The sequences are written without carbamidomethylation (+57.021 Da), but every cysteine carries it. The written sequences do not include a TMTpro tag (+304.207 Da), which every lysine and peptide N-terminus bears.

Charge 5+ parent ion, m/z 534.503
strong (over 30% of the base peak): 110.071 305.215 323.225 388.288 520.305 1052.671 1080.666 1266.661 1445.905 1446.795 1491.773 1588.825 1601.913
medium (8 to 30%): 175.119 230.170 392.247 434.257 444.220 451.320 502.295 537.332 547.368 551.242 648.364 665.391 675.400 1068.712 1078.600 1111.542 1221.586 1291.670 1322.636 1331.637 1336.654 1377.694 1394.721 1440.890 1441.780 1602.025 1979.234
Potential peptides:
1. SQQKPPQGMAMKPGDR	high
Theoretical neutral mass: 2667.4770 Da | Backbone bonds with an ion: 10 of 15 | Source protein: Phosphoacetylglucosamine mutase (Pgm3, A6I1U8) | Position in protein: 256-271
Labelled peaks: 175.119 -> y_1 | 305.215 -> whole tag | 392.247 -> b_1 | 444.220 -> y_4 | 502.295 -> b_2-H2O | 520.305 -> b_2 | 648.364 -> b_3 | 1052.671 -> a_4 | 1078.600 -> y_7 | 1080.666 -> b_4 | 1266.661 -> y_9 | 1377.694 -> y_10-NH3 | 1394.721 -> y_10 | 1491.773 -> y_11 | 1588.825 -> y_12

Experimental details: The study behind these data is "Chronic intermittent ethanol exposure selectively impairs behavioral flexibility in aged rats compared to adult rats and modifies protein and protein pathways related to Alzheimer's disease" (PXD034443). Material from Rattus norvegicus was analysed. Conditions of this sample: material: hippocampus; time: young adult (8 weeks old at start); tmt mix: ethanol gavage and water gavage rats; fraction: 13. Proteins were digested with trypsin. Analysis was carried out on Q Exactive HF.